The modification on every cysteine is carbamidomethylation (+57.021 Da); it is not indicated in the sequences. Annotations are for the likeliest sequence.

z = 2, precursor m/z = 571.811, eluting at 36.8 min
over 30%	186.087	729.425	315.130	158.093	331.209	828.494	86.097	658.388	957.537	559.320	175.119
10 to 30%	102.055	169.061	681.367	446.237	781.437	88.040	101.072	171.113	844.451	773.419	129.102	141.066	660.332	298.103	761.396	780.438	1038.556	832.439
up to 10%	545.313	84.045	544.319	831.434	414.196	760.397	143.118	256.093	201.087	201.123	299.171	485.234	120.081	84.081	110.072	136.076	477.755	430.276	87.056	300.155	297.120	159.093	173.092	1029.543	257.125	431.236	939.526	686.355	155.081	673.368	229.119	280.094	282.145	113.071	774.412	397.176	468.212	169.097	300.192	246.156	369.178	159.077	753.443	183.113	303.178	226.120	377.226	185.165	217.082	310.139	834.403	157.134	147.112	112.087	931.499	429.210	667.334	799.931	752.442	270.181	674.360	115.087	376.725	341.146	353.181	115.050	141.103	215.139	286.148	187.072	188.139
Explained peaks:
| m/z | ion |
|---|---|
| 186.087 | b2 |
| 729.425 | y7 |
| 315.130 | b3 |
| 158.093 | a2 |
| 331.209 | y3 |
| 828.494 | y8 |
| 86.097 | imm L/I |
| 658.388 | y6 |
| 957.537 | y9 |
| 559.320 | y5 |
| 175.119 | y1 |
| 102.055 | imm E |
| 169.061 | b2-NH3 |
| 446.237 | y4 |
| 88.040 | imm D |
| 298.103 | b3-NH3 |
| 84.045 | imm E-H2O |
| 414.196 | b4 |
| 201.087 | int AE |
| 201.123 | int EV-CO |
| 485.234 | b5 |
| 87.056 | a1 |
| 300.155 | int AEV |
| 297.120 | b3-H2O |
| 173.092 | int AE-CO |
| 939.526 | y9-H2O |
| 229.119 | int EV |
| 282.145 | int AEV-H2O |
| 397.176 | b4-NH3 |
| 468.212 | b5-NH3 |
| 112.087 | imm R-NH3 |
| 429.210 | y4-NH3 |
| 270.181 | int VAV |
Candidate: NAEVAVIDGVR, probability 0.99
Modifications: none; Matched intensity: 67%; Bonds covered: 8 of 10; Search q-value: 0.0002; Observed mass: 1141.607 Da; Stretches of unproven order: N1-A2, G9-V10
Likely co-fragmented peptide: IGGRPAEVVASELQQR, charge 3, m/z 570.65; its peaks: b2 171.113, y2 303.178, y3 431.236, y4 544.319, y5 673.368, b7 681.367, y6 760.397, b8 780.438, y7 831.434

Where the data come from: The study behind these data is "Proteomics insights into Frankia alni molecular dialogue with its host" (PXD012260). The sample was taken from Frankia alni ACN14a. Sample conditions: strain: ACN14a. Protein cleavage by trypsin. Instrument of acquisition: Q Exactive.